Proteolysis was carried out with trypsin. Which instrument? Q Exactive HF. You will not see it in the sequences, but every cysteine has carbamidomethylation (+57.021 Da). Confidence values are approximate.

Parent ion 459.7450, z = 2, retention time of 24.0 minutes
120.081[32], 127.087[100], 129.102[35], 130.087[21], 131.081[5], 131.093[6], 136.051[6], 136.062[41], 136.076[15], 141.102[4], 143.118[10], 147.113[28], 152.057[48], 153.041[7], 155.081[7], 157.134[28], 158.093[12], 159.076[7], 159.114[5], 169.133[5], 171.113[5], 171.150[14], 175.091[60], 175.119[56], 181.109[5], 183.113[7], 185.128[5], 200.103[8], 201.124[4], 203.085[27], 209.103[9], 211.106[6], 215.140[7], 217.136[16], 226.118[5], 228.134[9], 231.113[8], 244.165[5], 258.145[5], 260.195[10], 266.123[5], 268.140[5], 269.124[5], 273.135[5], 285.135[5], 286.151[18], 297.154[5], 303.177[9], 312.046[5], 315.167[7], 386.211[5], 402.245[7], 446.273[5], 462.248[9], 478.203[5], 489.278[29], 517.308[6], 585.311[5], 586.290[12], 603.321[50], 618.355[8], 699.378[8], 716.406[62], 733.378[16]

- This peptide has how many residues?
  Residue count: 8.

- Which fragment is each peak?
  {"y1": 175.119, "y2": 303.177, "y3": 402.245, "y4": 489.278, "y5": 603.321, "y6": 716.406, "b2": 203.085, "y1-NH3": 158.093, "y2-NH3": 286.151, "y5-H2O": 585.311, "y5-NH3": 586.290, "y6-NH3": 699.378, "a2": 175.091, "LNS-H2O internal": 297.154, "LNS internal": 315.167}

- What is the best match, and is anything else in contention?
  AMLNSVQR (99%)

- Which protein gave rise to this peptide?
  tRNA-2-methylthio-N(6)-dimethylallyladenosine synthase (miaB, B4EV28, Proteus mirabilis), residues 381 to 388.

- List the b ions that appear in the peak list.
  b2.